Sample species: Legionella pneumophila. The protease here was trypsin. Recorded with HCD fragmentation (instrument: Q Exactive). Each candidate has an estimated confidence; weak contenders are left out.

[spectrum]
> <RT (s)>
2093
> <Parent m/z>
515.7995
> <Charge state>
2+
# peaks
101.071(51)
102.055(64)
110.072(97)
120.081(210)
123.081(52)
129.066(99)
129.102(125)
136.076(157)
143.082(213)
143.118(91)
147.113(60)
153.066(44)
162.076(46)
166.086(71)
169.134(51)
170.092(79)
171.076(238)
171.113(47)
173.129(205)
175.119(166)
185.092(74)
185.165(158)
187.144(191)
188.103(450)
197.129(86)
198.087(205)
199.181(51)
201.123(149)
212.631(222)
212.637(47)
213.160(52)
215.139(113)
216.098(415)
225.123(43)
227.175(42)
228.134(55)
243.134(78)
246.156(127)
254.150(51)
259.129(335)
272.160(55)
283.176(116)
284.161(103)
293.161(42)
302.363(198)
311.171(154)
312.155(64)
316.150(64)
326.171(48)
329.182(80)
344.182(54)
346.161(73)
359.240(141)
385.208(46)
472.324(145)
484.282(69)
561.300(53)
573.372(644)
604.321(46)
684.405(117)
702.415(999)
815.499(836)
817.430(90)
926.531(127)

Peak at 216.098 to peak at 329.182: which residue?
The observed gap, 113.084, agrees with the residue mass of leucine or isoleucine (L/I), 113.084.

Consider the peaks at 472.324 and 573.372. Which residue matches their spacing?
Peak-to-peak difference 101.048; matches threonine (T), residue mass 101.048.

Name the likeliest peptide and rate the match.
NTLETLLAR (prob. 99%)

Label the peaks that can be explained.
{"102.055": "imm(E)", "175.119": "y1", "187.144": "int(TL-CO)", "188.103": "a2", "197.129": "int(TL-H2O)", "198.087": "b2-H2O", "199.181": "int(LL-CO)", "215.139": "int(TL)", "216.098": "b2", "225.123": "int(LE-H2O)", "227.175": "int(LL)", "243.134": "int(LE)", "246.156": "y2", "311.171": "b3-H2O", "312.155": "b3-NH3", "326.171": "int(TLE-H2O)", "329.182": "b3", "344.182": "int(TLE)", "359.240": "y3", "472.324": "y4", "573.372": "y5", "684.405": "y6-H2O", "702.415": "y6", "815.499": "y7"}

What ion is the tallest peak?
The ion y6 gives the peak at m/z 702.415; it corresponds to the last 6 residues (ETLLAR), charge 1+.